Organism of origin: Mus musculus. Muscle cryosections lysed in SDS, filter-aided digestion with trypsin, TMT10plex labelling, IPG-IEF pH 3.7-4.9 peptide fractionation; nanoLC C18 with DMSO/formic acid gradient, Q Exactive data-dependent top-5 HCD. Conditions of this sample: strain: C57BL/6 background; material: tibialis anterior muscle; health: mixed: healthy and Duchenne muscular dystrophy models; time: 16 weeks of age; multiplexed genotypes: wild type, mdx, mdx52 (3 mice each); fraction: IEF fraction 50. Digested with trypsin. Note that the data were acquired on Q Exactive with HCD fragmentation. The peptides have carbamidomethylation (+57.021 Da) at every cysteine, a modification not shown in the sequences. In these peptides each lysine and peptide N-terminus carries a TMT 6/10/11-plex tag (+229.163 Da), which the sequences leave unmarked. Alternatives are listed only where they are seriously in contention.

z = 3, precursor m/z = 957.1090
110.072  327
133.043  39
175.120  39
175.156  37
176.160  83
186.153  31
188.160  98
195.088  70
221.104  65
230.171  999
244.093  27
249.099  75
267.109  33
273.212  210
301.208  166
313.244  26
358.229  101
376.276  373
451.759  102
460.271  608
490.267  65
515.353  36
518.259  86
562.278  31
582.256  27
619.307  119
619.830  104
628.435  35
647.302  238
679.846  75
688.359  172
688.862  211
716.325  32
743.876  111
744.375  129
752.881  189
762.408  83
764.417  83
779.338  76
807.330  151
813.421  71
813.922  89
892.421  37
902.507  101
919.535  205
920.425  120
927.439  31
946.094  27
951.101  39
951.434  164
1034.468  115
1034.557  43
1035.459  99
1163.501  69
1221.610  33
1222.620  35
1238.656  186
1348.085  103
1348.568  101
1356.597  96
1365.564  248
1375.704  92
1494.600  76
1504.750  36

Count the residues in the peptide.
Residues: 20.

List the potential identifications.
AGCECLNESDEHGFDNCLRK
Match probability: 0.99

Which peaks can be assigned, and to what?
376.276 is y1; 919.535 is y5; 460.271 is y5 2+; 1034.557 is y6; 1238.656 is y8; 619.830 is y8 2+; 1375.704 is y9; 688.359 is y9 2+; 1504.750 is y10; 752.881 is y10 2+; 301.208 is b1; 358.229 is b2; 518.259 is b3; 647.302 is b4; 807.330 is b5; 920.425 is b6; 1034.468 is b7; 1163.501 is b8; 1365.564 is b10; 1494.600 is b11; 515.353 is y2-NH3; 628.435 is y3-NH3; 902.507 is y5-NH3; 451.759 is y5-NH3 2+; 679.846 is y9-NH3 2+; 743.876 is y10-H2O 2+; 273.212 is a1; 490.267 is a3; 619.307 is a4; 779.338 is a5; 892.421 is a6; 951.101 is p-H2O 3+; 951.434 is p-NH3 3+; 195.088 is int HG; 244.093 is int NE; 249.099 is int EH-H2O; 267.109 is int EH; 110.072 is imm H; 133.043 is imm C(cam); 230.171 is intact tag; 688.862 is y9 2+ 13C; 744.375 is y10-H2O 2+ 13C

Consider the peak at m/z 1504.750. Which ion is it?
m/z 1504.750 is assigned as y10, that is, the last 10 residues (EHGFDNCLRK), charge 1+.

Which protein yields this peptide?
Thioredoxin-like protein 1 (Txnl1, Q8CDN6), residues 133 to 152.

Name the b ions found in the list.
b1, b2, b3, b4, b5, b6, b7, b8, b10 and b11.

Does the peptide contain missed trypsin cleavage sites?
The sequence shows 1: after R19.